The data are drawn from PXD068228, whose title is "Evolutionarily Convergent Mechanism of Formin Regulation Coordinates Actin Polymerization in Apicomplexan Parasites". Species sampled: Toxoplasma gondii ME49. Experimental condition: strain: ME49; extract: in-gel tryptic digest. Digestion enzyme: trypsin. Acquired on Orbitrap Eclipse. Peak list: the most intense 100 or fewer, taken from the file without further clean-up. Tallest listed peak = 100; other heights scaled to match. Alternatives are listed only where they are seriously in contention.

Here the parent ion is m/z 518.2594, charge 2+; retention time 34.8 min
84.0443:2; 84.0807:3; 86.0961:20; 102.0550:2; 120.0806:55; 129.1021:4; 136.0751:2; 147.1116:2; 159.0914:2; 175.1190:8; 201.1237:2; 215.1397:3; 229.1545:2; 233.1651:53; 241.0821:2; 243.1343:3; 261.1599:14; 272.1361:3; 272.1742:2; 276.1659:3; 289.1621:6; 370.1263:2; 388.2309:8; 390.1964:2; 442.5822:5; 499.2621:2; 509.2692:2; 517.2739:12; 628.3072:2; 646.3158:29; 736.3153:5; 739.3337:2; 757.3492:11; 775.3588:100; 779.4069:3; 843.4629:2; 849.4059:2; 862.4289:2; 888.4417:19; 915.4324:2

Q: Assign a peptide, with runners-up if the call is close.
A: FLEEEVNR (near certain)

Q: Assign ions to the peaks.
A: immonium E-H2O = 84.0443; immonium L/I = 86.0961; immonium E = 102.0550; immonium F = 120.0806; y(1) = 175.1190; int. LE-CO = 215.1397; a(2) = 233.1651; int. LE = 243.1343; b(2) = 261.1599; y(2)-NH3 = 272.1361; y(2) = 289.1621; y(3) = 388.2309; y(4)-H2O = 499.2621; y(5)-H2O = 628.3072; y(5) = 646.3158; y(6)-H2O = 757.3492; y(6) = 775.3588; y(7) = 888.4417

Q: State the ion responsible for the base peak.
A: m/z 775.3588 is labelled y(6), which refers to the last 6 residues (EEEVNR), charge 1+.

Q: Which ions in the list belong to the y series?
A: y1, y2, y3, y5, y6 and y7.

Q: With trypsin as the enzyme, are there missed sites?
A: No.